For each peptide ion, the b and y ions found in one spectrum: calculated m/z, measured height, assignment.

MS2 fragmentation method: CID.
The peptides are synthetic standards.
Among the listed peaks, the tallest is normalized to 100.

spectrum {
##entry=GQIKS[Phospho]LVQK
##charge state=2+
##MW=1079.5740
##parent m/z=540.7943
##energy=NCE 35
mass/charge	I(rel)	assignment
186.087	98	b(2)
214.137	22	b(4)^2
244.166	31	y(4)^2
275.171	64	y(2)
297.636	4	b(5)^2
299.171	77	b(3)
327.665	33	y(5)^2
354.178	15	b(6)^2
374.240	53	y(3)
391.712	20	y(6)^2
403.712	12	b(7)^2
427.266	55	b(4)
448.254	87	y(7)^2
467.742	22	b(8)^2
487.324	74	y(4)
512.284	100	y(8)^2
594.265	10	b(5)
654.322	77	y(5)
707.349	5	b(6)
782.417	71	y(6)
806.417	85	b(7)
895.501	44	y(7)
934.476	59	b(8)
}

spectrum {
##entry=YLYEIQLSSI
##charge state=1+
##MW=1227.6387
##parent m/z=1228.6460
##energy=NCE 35
mass/charge	I(rel)	assignment
547.309	9	y(5)
569.261	6	b(4)
660.393	4	y(6)
682.345	14	b(5)
789.435	1	y(7)
810.403	40	b(6)
923.487	100	b(7)
952.499	7	y(8)
1010.519	70	b(8)
1097.551	72	b(9)
}

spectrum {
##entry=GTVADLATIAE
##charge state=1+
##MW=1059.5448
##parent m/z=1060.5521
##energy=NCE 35
mass/charge	I(rel)	assignment
557.293	3	b(6)
628.330	12	b(7)
729.378	16	b(8)
842.462	100	b(9)
913.499	25	b(10)
}

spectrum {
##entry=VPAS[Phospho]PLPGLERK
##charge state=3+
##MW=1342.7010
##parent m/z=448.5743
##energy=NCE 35
mass/charge	I(rel)	assignment
152.111	5	y(2)^2
197.128	5	b(2)
303.214	10	y(2)
350.211	100	y(6)^2
432.257	15	y(3)
435.164	5	b(4)
455.279	15	y(8)^2
538.779	5	y(9)^2
545.341	5	y(4)
574.297	80	y(10)^2
599.305	5	b(11)^2
602.362	15	y(5)
622.824	80	y(11)^2
645.301	25	b(6)
699.415	30	y(6)
}

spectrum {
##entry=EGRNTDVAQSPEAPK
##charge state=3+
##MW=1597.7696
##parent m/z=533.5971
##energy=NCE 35
mass/charge	I(rel)	assignment
244.166	12	y(2)
271.153	6	y(5)^2
315.203	13	y(3)
337.149	2	b(6)^2
378.698	22	y(7)^2
386.683	18	b(7)^2
414.217	24	y(8)^2
422.201	57	b(8)^2
444.245	2	y(4)
463.751	4	y(9)^2
486.231	50	b(9)^2
521.264	100	y(10)^2
541.298	44	y(5)
628.330	73	y(6)
642.794	8	b(12)^2
673.290	10	b(6)
678.313	22	b(13)^2
726.839	2	b(14)^2
756.389	53	y(7)
772.358	25	b(7)
827.426	16	y(8)
843.396	17	b(8)
926.494	1	y(9)
971.454	3	b(9)
1058.486	1	b(10)
}

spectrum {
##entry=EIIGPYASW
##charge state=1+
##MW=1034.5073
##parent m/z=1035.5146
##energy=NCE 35
mass/charge	I(rel)	assignment
526.230	2	y(4)
623.282	31	y(5)
673.356	8	b(6)
680.304	100	y(6)
744.393	52	b(7)
793.388	78	y(7)
831.425	46	b(8)
}